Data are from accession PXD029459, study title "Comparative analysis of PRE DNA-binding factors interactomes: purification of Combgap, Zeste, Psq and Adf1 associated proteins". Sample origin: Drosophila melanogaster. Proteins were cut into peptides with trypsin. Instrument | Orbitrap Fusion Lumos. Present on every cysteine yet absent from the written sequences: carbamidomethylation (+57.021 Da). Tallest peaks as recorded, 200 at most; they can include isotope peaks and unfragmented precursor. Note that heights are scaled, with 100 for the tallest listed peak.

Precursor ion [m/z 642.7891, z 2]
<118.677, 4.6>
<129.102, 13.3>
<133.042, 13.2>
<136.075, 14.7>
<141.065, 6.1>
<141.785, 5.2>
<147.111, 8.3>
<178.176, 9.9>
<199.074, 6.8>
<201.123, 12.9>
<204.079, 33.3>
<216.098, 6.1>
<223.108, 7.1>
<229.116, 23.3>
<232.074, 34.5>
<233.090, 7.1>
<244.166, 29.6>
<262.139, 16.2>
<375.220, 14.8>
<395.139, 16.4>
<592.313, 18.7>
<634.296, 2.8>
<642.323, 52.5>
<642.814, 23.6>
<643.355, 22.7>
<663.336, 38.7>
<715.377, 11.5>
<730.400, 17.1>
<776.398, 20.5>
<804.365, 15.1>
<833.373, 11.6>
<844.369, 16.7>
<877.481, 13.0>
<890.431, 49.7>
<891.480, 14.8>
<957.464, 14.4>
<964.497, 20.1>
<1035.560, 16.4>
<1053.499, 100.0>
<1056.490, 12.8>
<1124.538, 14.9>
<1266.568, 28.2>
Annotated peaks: y1 = 147.111, y2 = 262.139, y3 = 375.220, y7 = 730.400, y8 = 890.431, y9 = 1053.499, y10 = 1124.538, b2 = 232.074, b3 = 395.139, y1-H2O = 129.102, a1 = 133.042, a2 = 204.079, internal LD-CO = 201.123, internal LD = 229.116, imm(Y) = 136.075
Peptide candidates:
* CAYCNGAILDK, probability 0.99
Modified residues: only the fixed ones
Formula: C53H85N15O18S2
Calculated monoisotopic mass: 1283.5638 Da
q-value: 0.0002
Measured neutral mass: 1283.564 Da
Order not fixed by the main ion series: N5-I8